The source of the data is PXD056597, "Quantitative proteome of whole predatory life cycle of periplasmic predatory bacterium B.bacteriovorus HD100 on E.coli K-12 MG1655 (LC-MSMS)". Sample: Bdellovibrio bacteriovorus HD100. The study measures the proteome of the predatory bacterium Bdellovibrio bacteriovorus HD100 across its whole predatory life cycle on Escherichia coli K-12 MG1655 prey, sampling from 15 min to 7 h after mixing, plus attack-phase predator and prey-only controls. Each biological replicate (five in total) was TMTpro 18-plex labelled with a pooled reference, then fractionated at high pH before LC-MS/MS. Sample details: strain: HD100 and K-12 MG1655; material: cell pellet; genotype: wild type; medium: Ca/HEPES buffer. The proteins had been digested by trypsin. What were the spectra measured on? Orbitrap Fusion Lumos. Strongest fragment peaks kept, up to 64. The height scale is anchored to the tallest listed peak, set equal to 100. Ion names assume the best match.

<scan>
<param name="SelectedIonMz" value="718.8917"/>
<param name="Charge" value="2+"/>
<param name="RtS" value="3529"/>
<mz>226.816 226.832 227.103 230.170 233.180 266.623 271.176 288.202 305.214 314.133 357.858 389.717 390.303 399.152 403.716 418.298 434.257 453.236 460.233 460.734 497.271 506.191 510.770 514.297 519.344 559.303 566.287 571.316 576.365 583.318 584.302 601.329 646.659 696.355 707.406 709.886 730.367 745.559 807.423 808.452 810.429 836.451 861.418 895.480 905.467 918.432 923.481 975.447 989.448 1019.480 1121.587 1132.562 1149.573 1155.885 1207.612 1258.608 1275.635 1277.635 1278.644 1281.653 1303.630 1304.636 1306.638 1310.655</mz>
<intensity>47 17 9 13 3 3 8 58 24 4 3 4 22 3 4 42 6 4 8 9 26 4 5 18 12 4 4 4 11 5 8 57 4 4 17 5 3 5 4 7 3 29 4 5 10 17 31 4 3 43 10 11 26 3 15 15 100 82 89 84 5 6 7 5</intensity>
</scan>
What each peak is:
mz,ion
288.202,y2
514.297,y4
601.329,y5
730.367,y6
861.418,y7
918.432,y8
1019.480,y9
418.298,b1
519.344,b2
576.365,b3
707.406,b4
836.451,b5
923.481,b6
1149.573,b8
271.176,y2-NH3
497.271,y4-NH3
583.318,y5-H2O
584.302,y5-NH3
905.467,b6-H2O
390.303,a1
808.452,a5
895.480,a6
1121.587,a8
709.886,p-H2O 2+
227.103,int. PE
314.133,int. ESP
305.214,intact tag
Rank 1: (+304.21)-ITGMESPEIR, probability 0.99
Chemical formula: C55[13C]7H106N14[15N]2O20S
Bonds covered: 7 of 9
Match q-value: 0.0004
Protein's organism: Bdellovibrio bacteriovorus
Order not shown by the fragments: P7-E8, I9-R10